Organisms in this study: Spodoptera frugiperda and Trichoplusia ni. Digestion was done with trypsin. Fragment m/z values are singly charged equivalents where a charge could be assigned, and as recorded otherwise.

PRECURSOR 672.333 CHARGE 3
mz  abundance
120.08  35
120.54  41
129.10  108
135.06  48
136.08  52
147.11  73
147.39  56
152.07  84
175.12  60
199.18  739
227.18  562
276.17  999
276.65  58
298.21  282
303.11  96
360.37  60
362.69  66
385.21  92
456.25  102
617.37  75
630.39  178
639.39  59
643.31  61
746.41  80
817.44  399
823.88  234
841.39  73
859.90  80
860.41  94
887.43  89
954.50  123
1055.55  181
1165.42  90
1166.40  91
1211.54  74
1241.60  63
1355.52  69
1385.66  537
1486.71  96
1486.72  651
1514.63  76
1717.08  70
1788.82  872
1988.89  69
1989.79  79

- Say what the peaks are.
  175.12 -> y1 +R | 276.17 -> y2 +T | 617.37 -> y5 +LLD | 746.41 -> y6 +E | 817.44 -> y7 +A | 954.50 -> y8 +H | 1055.55 -> y9 +T | 1241.60 -> y11 +DA | 1385.66 -> y13 +GS | 1486.72 -> y14 +T | 823.88 -> y15++ +C[+57.0215] | 1788.82 -> y17 +AA | 227.18 -> b2 +LL | 298.21 -> b3 +A | 199.18 -> a2 | 303.11 -> internal AAC[+57.0215]

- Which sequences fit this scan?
  1. LLAAC[+57.0215]TGSDATHAELLDTR (secure, 99%)

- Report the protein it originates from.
  Protein DIS3 homolog (LOC113500872, A0A7E5WAB7, Trichoplusia ni), residues 795 to 813.

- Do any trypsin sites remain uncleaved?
  None present.

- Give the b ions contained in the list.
  b2 and b3.

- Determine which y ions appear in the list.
  y1, y2, y5, y6, y7, y8, y9, y11, y13, y14, y15 and y17.